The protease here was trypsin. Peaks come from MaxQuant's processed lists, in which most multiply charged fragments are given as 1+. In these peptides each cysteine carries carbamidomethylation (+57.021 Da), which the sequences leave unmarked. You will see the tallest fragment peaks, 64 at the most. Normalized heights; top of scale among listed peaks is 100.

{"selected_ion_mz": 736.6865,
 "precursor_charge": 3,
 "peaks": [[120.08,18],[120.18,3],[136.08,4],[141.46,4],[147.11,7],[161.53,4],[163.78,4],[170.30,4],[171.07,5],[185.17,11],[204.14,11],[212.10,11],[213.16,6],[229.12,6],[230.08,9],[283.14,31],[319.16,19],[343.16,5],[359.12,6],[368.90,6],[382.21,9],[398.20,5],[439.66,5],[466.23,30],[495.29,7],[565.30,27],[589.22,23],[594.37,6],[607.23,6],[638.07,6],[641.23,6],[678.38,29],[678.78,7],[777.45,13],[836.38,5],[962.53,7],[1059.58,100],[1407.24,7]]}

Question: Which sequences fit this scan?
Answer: ESENFALNDEPGQVLVFDGK (secure)

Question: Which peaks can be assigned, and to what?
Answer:
mz,ion
120.08,F immonium
147.11,y(1)
185.17,internal-VL-CO
204.14,y(2)
213.16,internal-VL
230.08,internal-ND
283.14,internal-PGQ
319.16,y(3)
343.16,internal-LND
359.12,internal-NDE
382.21,internal-PGQV
466.23,y(4)
495.29,internal-PGQVL
565.30,y(5)
589.22,b(5)-H2O
607.23,b(5)
678.38,y(6)
777.45,y(7)
962.53,y(9)
1059.58,y(10)

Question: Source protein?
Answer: Uncharacterized protein LOC113492339 isoform X1 (LOC113492339, A0A7E5VBF2, Trichoplusia ni), residues 317 to 336.

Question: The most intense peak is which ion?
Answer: It is y(10) at m/z 1059.58: the last 10 residues (PGQVLVFDGK), charge 1+.